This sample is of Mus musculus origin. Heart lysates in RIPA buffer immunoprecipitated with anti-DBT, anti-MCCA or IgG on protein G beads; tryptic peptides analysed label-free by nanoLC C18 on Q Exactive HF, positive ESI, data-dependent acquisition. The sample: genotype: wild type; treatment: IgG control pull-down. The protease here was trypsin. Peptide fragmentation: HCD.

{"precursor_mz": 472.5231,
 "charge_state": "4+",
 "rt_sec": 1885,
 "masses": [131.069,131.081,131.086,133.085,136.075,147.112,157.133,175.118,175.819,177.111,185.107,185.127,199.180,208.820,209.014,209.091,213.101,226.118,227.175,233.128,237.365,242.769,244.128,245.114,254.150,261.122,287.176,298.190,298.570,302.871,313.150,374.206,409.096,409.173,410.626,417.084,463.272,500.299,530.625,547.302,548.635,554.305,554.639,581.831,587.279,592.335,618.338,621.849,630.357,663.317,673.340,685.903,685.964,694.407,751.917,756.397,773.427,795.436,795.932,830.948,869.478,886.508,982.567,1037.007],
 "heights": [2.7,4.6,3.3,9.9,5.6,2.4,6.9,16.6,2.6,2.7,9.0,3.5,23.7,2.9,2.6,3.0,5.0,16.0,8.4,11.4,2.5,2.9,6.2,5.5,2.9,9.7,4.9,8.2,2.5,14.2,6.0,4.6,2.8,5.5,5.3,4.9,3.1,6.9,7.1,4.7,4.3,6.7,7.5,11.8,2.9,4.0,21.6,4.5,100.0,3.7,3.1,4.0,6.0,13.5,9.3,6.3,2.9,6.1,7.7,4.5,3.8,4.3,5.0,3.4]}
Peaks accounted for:
y1 175.12
y4++ 287.18
y6 773.43
y7 886.51
y8++ 500.30
y9++ 581.83
y10++ 630.36
y11++ 694.41
y11+++ 463.27
y12++ 751.92
y13++ 795.44
y13+++ 530.63
y14++ 830.95
y14+++ 554.31
b2 227.18
y6-NH3 756.40
y7-NH3 869.48
y8-NH3 982.57
y10-NH3++ 621.85
a2 199.18
int. LA-CO 157.13
int. LA 185.13
int. PY-CO 233.13
int. DK 244.13
int. PY 261.12
int. PYI 374.21
Y immonium 136.08
y14+++ isotope 554.64
y13++ isotope 795.93
ID: ILASDKPYILAEELRR
Certainty: 0.99
Chemical formula: C85H143N23O25 | Precursor error: +0.4 ppm | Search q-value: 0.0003 | From protein: Alpha-actinin-2 (Actn2, Q9JI91) | Protein's organism: Mus musculus | Measured neutral mass: 1886.063 Da | Residues the ladder does not order: A11-E12, E13-R15